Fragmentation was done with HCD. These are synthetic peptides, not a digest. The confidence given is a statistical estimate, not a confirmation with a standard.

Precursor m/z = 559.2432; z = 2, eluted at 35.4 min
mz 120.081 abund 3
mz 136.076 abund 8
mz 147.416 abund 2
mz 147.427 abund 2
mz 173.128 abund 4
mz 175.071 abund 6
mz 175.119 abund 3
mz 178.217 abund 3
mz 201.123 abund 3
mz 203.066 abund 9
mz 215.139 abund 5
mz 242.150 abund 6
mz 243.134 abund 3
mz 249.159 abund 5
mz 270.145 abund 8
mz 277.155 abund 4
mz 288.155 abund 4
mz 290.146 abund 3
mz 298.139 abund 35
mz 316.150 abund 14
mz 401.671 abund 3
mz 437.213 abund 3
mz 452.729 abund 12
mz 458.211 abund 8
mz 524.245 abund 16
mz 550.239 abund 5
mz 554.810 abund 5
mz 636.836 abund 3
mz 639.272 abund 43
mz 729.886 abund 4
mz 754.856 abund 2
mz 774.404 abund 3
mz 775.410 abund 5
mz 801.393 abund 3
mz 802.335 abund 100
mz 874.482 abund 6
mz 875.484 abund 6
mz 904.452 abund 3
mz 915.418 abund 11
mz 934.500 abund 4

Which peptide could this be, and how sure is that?
DSIYDSFDR
ID confidence: 99%

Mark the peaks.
{"175.119": "y1", "290.146": "y2", "437.213": "y3", "524.245": "y4", "639.272": "y5", "802.335": "y6", "401.671": "y6^2", "915.418": "y7", "458.211": "y7^2", "203.066": "b2", "316.150": "b3", "298.139": "b3-18", "175.071": "a2", "288.155": "a3", "550.239": "parent-18^2", "173.128": "SI-28 internal", "201.123": "SI internal", "249.159": "IY-28 internal", "277.155": "IY internal", "120.081": "F immonium", "136.076": "Y immonium"}